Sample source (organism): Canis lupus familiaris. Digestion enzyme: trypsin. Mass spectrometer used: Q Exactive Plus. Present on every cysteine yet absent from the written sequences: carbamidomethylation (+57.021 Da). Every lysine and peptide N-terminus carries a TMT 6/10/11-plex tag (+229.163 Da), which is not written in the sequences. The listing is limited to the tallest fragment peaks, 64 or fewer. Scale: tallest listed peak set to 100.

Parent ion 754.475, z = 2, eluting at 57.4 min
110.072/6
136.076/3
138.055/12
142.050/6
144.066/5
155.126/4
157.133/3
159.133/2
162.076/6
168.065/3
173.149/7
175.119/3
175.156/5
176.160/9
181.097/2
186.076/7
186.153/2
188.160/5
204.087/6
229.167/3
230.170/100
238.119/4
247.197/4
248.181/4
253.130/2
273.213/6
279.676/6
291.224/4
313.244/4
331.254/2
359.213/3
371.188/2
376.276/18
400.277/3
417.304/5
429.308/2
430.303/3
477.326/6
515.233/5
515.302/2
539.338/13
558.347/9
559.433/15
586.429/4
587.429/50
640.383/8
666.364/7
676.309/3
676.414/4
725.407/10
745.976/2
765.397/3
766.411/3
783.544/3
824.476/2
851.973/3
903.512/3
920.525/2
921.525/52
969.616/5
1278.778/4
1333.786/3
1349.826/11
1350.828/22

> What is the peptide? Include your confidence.
KPVGEYK
Confidence in the match: 95%

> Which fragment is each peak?
136.08: Y immonium, 230.17: whole tag, 376.28: y1, 539.34: y2, 559.43: a1, 587.43: b1, 725.41: y4, 745.98: parent-NH3^2, 783.54: b3, 824.48: y5, 903.51: y6-H2O, 921.53: y6, 969.62: b5

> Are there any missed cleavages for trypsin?
Count: 0.

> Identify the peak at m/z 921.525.
The peak at m/z 921.525 is assigned to y6, which represents the last 6 residues (PVGEYK), charge 1+.

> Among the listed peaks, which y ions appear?
y1, y2, y4, y5 and y6.